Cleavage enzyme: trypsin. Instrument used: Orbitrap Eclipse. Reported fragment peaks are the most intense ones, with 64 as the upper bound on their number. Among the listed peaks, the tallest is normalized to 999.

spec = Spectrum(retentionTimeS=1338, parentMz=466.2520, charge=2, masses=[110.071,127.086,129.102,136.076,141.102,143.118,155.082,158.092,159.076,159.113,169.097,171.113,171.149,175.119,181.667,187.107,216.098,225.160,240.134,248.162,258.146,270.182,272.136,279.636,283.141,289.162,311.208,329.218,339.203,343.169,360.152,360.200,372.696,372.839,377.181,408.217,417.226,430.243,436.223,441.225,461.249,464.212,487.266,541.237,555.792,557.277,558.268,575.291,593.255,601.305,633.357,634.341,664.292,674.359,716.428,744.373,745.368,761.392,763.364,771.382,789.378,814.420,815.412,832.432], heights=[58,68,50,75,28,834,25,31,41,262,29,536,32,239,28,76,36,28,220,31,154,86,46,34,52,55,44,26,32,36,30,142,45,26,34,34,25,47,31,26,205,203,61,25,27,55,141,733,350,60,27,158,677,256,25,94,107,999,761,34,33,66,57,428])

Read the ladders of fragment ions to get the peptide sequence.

The 2+ precursor ion, m/z 466.2520, has neutral mass 930.489 Da.

y series, reading in from the C-terminus, initial value water plus a proton (19.018):
y1 175.119: +156.101 = R
y2 289.162: +114.043 = N
y3 360.200: +71.038 = A
y4 461.249: +101.049 = T
y5 575.291: +114.042 = N
y6 674.359: +99.068 = V
y7 761.392: +87.033 = S
y8 832.432: +71.040 = A
Whole peptide (MH+) minus the last y ion: 99.06 = V

b ions: N-terminus first, starting mass one proton (1.007):
b2 171.113: +170.106 = a gap that may be A + V, or G + L/I (this step gives no order)
b3 258.146: +87.033 = S

VASVNTANR matches; calculated mass 930.488 Da.

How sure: confident
Fragment assignments:
a2	143.118
y1-NH3	158.092
internal AS	159.076
internal SV-CO	159.113
internal SV-H2O	169.097
b2	171.113
y1	175.119
internal SV	187.107
internal NT	216.098
b3-H2O	240.134
b3	258.146
y2-NH3	272.136
y5-NH3^2	279.636
y2	289.162
b4-H2O	339.203
y3	360.200
y4	461.249
y5-H2O	557.277
y5-NH3	558.268
y5	575.291
y6	674.359
y7-NH3	744.373
y7	761.392
y8-H2O	814.420
y8	832.432